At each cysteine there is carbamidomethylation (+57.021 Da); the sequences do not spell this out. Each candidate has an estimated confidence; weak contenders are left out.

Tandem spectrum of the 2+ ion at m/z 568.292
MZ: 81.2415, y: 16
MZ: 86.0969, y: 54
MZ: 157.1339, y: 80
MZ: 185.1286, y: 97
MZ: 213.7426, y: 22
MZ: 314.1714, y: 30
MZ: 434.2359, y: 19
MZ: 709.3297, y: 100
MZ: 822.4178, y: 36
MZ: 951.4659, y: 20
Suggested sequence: LAELGAM[+15.9949]ATSR
Conf.: 90%
Modifications: oxidation on M7
Monoisotopic mass: 1134.5703 Da
Share of listed intensity explained: 92%
Backbone bonds with an ion: 4 of 10
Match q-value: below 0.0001
Interpreted peaks: imm. L/I 86.0969, a2 157.1339, b2 185.1286, b3 314.1714, y4 434.2359, y7 709.3297, y8 822.4178, y9 951.4659

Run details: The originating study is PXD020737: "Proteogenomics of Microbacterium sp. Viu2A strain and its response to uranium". Taxon: Microbacterium sp. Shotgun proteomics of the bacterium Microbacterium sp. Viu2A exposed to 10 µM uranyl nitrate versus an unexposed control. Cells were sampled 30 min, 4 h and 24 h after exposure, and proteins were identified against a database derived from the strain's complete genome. Recorded for this sample: strain: Viu2A. Enzyme used for proteolysis: trypsin. The instrument in this experiment was Q Exactive HF.